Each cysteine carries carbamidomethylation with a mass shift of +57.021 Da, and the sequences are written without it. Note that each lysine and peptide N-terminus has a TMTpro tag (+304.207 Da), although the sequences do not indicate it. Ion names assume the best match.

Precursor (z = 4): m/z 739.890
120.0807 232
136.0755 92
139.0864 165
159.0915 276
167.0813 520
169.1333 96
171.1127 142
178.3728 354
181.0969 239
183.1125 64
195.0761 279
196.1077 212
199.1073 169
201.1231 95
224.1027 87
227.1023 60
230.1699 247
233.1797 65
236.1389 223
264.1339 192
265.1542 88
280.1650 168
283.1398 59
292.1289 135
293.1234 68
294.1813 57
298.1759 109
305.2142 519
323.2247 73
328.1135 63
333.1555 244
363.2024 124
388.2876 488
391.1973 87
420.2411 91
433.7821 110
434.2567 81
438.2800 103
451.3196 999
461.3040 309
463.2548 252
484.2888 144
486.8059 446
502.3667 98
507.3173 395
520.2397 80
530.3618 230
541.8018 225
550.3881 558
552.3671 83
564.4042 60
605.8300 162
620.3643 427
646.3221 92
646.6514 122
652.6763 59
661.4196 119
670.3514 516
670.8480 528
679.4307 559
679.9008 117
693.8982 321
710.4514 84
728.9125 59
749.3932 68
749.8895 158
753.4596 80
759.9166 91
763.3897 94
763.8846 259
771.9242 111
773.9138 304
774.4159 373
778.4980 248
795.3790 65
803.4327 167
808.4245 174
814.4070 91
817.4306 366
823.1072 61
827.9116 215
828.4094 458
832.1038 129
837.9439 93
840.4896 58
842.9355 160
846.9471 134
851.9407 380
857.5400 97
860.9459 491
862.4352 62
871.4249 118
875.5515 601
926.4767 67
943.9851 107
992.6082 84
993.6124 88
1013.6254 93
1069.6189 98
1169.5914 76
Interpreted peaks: 120.0807 imm. F | 294.1813 int. PPV | 305.2142 cleaved tag | 433.7821 b(2)^2 | 434.2567 b(1) | 438.2800 y(5)^2 | 451.3196 y(1) | 486.8059 y(6)^2 | 507.3173 b(3)^2 | 550.3881 y(2) | 620.3643 b(5)^2 | 661.4196 y(3)-H2O | 679.4307 y(3) | 693.8982 b(6)^2 | 773.9138 b(7)^2 | 774.4159 b(7)^2+i | 778.4980 y(4) | 808.4245 b(8)-H2O^2 | 817.4306 b(8)^2 | 851.9407 b(9)-H2O^2 | 857.5400 y(5)-H2O | 860.9459 b(9)^2 | 875.5515 y(5) | 943.9851 b(11)-H3PO4^2 | 1013.6254 b(3)
Putative peptide: EKFPEFCSSPS(+79.97)PPVEVK (45%) or EKFPEFCSS(+79.97)PSPPVEVK (40%) or EKFPEFCS(+79.97)SPSPPVEVK (15%)
Too few site-determining ions to place the modification firmly.
Source protein: Integrator complex subunit 3 (Ints3, Q7TPD0)
Species: Mus musculus

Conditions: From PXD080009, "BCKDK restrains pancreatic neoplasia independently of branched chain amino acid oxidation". This sample is of Mus musculus origin. Recorded for this sample: material: pancreas tissue; extract: phosphopeptide enrichment (Fe-NTA). The digest was prepared with trypsin. Instrument: Orbitrap Fusion Lumos, HCD.